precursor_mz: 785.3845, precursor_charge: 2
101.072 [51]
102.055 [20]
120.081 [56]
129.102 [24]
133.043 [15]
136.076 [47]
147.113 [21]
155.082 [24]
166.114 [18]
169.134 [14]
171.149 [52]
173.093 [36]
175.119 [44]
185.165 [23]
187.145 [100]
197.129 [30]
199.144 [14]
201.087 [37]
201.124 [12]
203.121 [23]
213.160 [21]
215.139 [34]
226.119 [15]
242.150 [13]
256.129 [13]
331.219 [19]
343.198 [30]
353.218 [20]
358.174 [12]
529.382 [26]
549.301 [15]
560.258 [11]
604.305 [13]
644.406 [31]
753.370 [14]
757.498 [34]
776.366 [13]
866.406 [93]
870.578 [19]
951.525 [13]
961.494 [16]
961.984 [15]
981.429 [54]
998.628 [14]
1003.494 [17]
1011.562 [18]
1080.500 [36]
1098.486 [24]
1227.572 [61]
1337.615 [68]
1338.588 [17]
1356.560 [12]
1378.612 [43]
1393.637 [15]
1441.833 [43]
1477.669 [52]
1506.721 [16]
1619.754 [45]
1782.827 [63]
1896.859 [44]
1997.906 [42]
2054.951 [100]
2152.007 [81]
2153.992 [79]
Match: TLQSGFSGLC(triox)AVNPK - 0.30
Measured neutral mass: 1568.754 Da
Fragment annotation: 101.072 Q immonium; 120.081 F immonium; 129.102 y1-H2O; 147.113 y1; 187.145 a2; 197.129 b2-H2O; 215.139 b2; 343.198 b3; 776.366 precursor-H2O++; 1227.572 y12; 1337.615 y13-H2O; 1338.588 y13-NH3

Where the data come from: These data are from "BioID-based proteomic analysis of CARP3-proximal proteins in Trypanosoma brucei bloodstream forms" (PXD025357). Organism(s): Trypanosoma brucei. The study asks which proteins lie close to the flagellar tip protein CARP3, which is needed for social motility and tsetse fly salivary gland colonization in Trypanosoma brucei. Experimental condition: material: cells; time: bloodstream form. Cleavage enzyme: trypsin. Measured on Q Exactive. Fragment peaks have been charge-reduced to 1+ wherever their charge could be determined.